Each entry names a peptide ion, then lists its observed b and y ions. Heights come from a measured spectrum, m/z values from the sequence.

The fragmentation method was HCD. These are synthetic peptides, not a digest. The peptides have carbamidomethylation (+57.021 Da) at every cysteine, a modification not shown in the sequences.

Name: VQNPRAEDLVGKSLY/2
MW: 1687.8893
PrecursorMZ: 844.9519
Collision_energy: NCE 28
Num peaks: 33
182.0812 3 y1
228.1343 18 b2
295.1652 3 y2
342.1772 7 b3
382.1973 3 y3
455.7225 3 b8^2
510.2922 10 y4
512.2645 8 b9^2
512.2715 8 y9^2
561.7988 4 b10^2
567.3137 30 y5
590.3094 3 b11^2
595.3311 3 b5
654.3569 20 b12^2
666.3682 7 b6
666.3821 7 y6
674.3670 6 y12^2
697.8730 100 b13^2
731.3884 13 y13^2
754.4150 60 b14^2
779.4662 6 y7
795.4108 10 b7
795.4177 10 y14^2
894.4931 2 y8
910.4377 31 b8
1023.5218 31 b9
1023.5357 31 y9
1094.5729 12 y10
1122.5902 82 b10
1179.6117 38 b11
1307.7067 12 b12
1347.7267 5 y12
1461.7697 4 y13

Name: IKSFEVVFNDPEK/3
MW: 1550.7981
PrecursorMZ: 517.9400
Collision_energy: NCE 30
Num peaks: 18
147.1128 19 y1
242.1863 4 b2
276.1554 2 y2
303.1683 2 b5^2
352.7025 5 b6^2
373.2082 59 y3
375.1768 6 y6^2
424.7111 4 y7^2
488.2351 10 y4
532.7924 20 b9^2
602.2780 37 y5
605.3293 23 b5
704.3978 49 b6
719.8643 2 y12^2
749.3464 100 y6
803.4662 10 b7
848.4149 32 y7
947.4833 2 y8

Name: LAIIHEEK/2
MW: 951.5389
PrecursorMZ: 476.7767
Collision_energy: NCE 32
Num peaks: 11
147.1128 88 y1
185.1284 64 b2
276.1554 27 y2
298.2125 19 b3
384.7162 25 y6^2
405.1980 25 y3
420.2347 31 y7^2
542.2569 90 y4
655.3409 100 y5
768.4250 88 y6
839.4622 53 y7

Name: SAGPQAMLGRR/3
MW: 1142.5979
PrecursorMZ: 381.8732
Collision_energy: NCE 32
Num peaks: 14
159.0764 29 b2
166.1137 2 y2^2
175.1190 85 y1
216.0979 4 b3
316.6867 5 y5^2
331.2201 5 y2
352.2052 25 y6^2
416.2345 33 y7^2
464.7609 28 y8^2
493.2716 100 y9^2
501.3256 4 y4
528.7902 14 y10^2
632.3661 9 y5
703.4032 9 y6